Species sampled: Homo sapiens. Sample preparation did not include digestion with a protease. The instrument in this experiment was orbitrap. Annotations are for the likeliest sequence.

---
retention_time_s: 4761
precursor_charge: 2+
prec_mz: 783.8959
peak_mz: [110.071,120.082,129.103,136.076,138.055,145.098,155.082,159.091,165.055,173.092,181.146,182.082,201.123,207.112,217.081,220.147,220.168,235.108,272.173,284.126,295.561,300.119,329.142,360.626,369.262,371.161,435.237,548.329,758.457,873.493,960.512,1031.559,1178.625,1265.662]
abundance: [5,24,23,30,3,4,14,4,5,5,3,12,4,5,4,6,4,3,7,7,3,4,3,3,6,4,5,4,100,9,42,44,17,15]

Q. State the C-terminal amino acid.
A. The residue is proline (P).

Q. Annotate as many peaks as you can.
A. 272.173 -> y2 | 435.237 -> y3 | 548.329 -> y4 | 758.457 -> y6 | 873.493 -> y7 | 960.512 -> y8 | 1031.559 -> y9 | 1178.625 -> y10 | 1265.662 -> y11 | 173.092 -> b2 | 155.082 -> b2-H2O | 284.126 -> b3-H2O | 371.161 -> b4-H2O | 145.098 -> a2 | 207.112 -> int SF-CO | 217.081 -> int ES | 235.108 -> int SF | 300.119 -> int SDP | 120.082 -> Imm-F | 136.076 -> Imm-Y

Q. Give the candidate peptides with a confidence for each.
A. ATESFASDPILYRP
Est. probability: 99%

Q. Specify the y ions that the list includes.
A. y2, y3, y4, y6, y7, y8, y9, y10 and y11.